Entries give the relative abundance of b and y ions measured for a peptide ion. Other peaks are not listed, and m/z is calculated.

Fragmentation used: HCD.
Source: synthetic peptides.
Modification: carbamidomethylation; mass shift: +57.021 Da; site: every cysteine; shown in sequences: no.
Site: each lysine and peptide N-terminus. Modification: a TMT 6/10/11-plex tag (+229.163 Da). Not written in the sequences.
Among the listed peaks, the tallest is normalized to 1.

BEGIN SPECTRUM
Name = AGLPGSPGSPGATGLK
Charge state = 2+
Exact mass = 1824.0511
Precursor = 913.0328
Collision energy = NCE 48
301.21 (0.380) [b1] 358.23 (1.000) [b2] 376.28 (0.250) [y1] 471.31 (0.390) [b3] 489.36 (0.050) [y2] 546.38 (0.120) [y3] 568.37 (0.020) [b4] 625.39 (0.060) [b5]
647.43 (0.080) [y4] 712.42 (0.050) [b6] 718.47 (0.030) [y5] 775.49 (0.030) [y6] 866.49 (0.010) [b8] 872.54 (0.110) [y7] 959.57 (0.010) [y8] 1113.65 (0.020) [y10]
END SPECTRUM

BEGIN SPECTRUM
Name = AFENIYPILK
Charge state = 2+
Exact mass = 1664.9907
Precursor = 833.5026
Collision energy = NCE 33
301.21 (0.290) [b1] 376.28 (0.520) [y1] 448.28 (0.160) [b2] 489.36 (0.290) [y2] 577.32 (0.290) [b3] 602.44 (0.050) [y3] 691.36 (0.470) [b4] 699.50 (1.000) [y4]
804.45 (0.590) [b5] 862.56 (0.510) [y5] 967.51 (0.600) [b6] 975.64 (0.110) [y6] 1089.69 (0.130) [y7] 1177.65 (0.110) [b8] 1218.73 (0.090) [y8] 1290.73 (0.100) [b9]
1365.80 (0.080) [y9]
END SPECTRUM

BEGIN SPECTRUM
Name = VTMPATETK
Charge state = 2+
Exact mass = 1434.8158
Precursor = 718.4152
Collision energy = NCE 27
329.24 (0.520) [b1] 376.28 (0.200) [y1] 430.29 (0.270) [b2] 438.26 (0.040) [y6++] 477.32 (0.250) [y2] 561.33 (0.860) [b3] 606.37 (0.100) [y3] 707.41 (0.100) [y4]
729.42 (0.090) [b5] 830.46 (0.070) [b6] 875.50 (1.000) [y6] 959.51 (0.120) [b7] 1006.54 (0.130) [y7] 1060.55 (0.060) [b8] 1107.59 (0.410) [y8]
END SPECTRUM

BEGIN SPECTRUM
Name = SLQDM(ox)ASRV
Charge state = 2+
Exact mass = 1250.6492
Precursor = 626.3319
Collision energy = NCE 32
274.19 (0.030) [y2] 317.20 (0.140) [b1] 361.22 (0.040) [y3] 430.29 (0.110) [b2] 432.26 (0.060) [y4] 558.34 (0.150) [b3] 567.79 (0.240) [b8++] 579.29 (0.460) [y5]
673.37 (1.000) [b4] 694.32 (0.040) [y6] 820.41 (0.050) [b5] 822.38 (0.040) [y7] 891.44 (0.060) [b6] 935.46 (0.050) [y8] 978.48 (0.040) [b7]
END SPECTRUM

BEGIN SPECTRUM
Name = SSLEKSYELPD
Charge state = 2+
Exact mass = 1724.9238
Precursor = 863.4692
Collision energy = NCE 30
231.10 (0.250) [y2] 317.20 (0.040) [b1] 344.18 (0.040) [y3] 404.23 (0.020) [b2] 502.31 (0.050) [b5++] 517.32 (0.020) [b3] 545.83 (0.050) [b6++] 627.36 (0.120) [b7++]
646.36 (0.060) [b4] 691.88 (1.000) [b8++] 748.42 (0.910) [b9++] 796.95 (0.060) [b10++] 1003.62 (0.010) [b5] 1080.58 (0.030) [y7] 1209.62 (0.010) [y8] 1253.71 (0.010) [b7]
1382.76 (0.050) [b8] 1495.84 (0.030) [b9]
END SPECTRUM

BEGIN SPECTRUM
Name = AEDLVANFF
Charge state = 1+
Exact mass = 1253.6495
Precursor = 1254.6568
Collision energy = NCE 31
301.21 (0.070) [b1] 313.15 (0.020) [y2] 430.25 (0.130) [b2] 545.28 (1.000) [b3] 658.36 (0.840) [b4] 757.43 (0.940) [b5] 828.47 (0.520) [b6] 942.51 (0.530) [b7]
1089.58 (0.260) [b8]
END SPECTRUM

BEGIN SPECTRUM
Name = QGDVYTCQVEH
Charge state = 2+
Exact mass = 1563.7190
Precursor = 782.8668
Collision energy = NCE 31
156.08 (1.000) [y1] 285.12 (0.320) [y2] 358.23 (0.090) [b1] 384.19 (0.110) [y3] 415.25 (0.020) [b2] 512.25 (0.020) [y4] 530.28 (0.230) [b3] 629.35 (0.190) [b4]
672.28 (0.020) [y5] 773.32 (0.020) [y6] 792.41 (0.200) [b5] 893.46 (0.120) [b6] 1035.46 (0.020) [y8] 1053.49 (0.060) [b7] 1181.55 (0.130) [b8] 1280.61 (0.090) [b9]
1409.66 (0.090) [b10]
END SPECTRUM

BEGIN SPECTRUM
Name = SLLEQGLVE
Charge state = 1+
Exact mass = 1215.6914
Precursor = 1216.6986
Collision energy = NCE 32
247.13 (0.010) [y2] 317.20 (0.310) [b1] 430.29 (0.670) [b2] 543.37 (0.720) [b3] 672.41 (1.000) [b4] 787.42 (0.010) [y7] 800.47 (0.640) [b5] 857.49 (0.980) [b6]
970.58 (0.920) [b7] 1069.65 (0.460) [b8]
END SPECTRUM

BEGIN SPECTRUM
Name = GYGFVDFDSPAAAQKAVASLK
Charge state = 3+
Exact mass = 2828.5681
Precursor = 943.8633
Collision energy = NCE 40
287.19 (0.440) [b1] 376.28 (0.670) [y1] 450.26 (0.320) [b2] 489.36 (0.230) [y2] 507.28 (0.470) [b3] 576.39 (0.380) [y3] 587.90 (0.100) [y7++] 647.43 (0.480) [y4]
651.93 (0.080) [y8++] 654.34 (0.750) [b4] 687.45 (0.110) [y9++] 722.97 (0.080) [y10++] 746.50 (0.250) [y5] 753.41 (0.350) [b5] 758.48 (0.020) [y11++] 807.01 (0.120) [y12++]
817.53 (0.330) [y6] 850.53 (0.150) [y13++] 868.44 (1.000) [b6] 908.04 (0.020) [y14++] 981.57 (0.040) [y15++] 1007.03 (0.100) [b15++] 1015.51 (0.100) [b7] 1039.09 (0.020) [y16++]
1042.55 (0.100) [b16++] 1088.62 (0.020) [y17++] 1092.08 (0.050) [b17++] 1127.60 (0.030) [b18++] 1130.54 (0.560) [b8] 1171.12 (0.010) [b19++] 1174.79 (0.060) [y7] 1217.57 (0.190) [b9]
1302.85 (0.040) [y8] 1314.62 (0.030) [b10] 1373.89 (0.040) [y9] 1385.66 (0.070) [b11] 1444.93 (0.020) [y10] 1515.96 (0.020) [y11] 1527.73 (0.040) [b13] 1613.02 (0.030) [y12]
1655.79 (0.030) [b14]
END SPECTRUM

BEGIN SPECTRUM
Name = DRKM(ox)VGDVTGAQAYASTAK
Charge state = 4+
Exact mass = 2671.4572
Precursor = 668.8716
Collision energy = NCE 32
274.68 (0.020) [y3++] 318.20 (0.020) [y4++] 376.28 (0.390) [y1] 426.24 (0.050) [b7+++] 447.31 (0.540) [y2] 511.95 (0.030) [b10+++] 535.63 (0.110) [b11+++] 548.36 (0.360) [y3]
578.32 (0.970) [b12+++] 581.34 (0.040) [b6++] 602.00 (1.000) [b13+++] 635.39 (0.760) [y4] 638.86 (0.100) [b7++] 656.35 (0.280) [b14+++] 680.03 (0.140) [b15+++] 706.43 (0.440) [y5]
709.04 (0.030) [b16+++] 738.92 (0.020) [b9++] 767.43 (0.080) [b10++] 802.95 (0.290) [b11++] 866.97 (0.320) [b12++] 869.49 (0.110) [y6] 902.49 (0.650) [b13++] 940.53 (0.040) [y7]
984.02 (0.080) [b14++] 1019.54 (0.040) [b15++]
END SPECTRUM

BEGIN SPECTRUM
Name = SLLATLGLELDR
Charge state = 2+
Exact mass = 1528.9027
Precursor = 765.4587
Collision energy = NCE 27
175.12 (1.000) [y1] 317.20 (0.240) [b1] 403.23 (0.240) [y3] 430.29 (0.320) [b2] 543.37 (0.280) [b3] 614.41 (0.300) [b4] 702.38 (0.220) [y6] 715.46 (0.180) [b5]
828.54 (0.120) [b6] 885.56 (0.150) [b7] 916.51 (0.150) [y8] 987.55 (0.310) [y9] 998.64 (0.140) [b8] 1100.63 (0.120) [y10] 1127.69 (0.180) [b9] 1213.72 (0.090) [y11]
1355.80 (0.180) [b11]
END SPECTRUM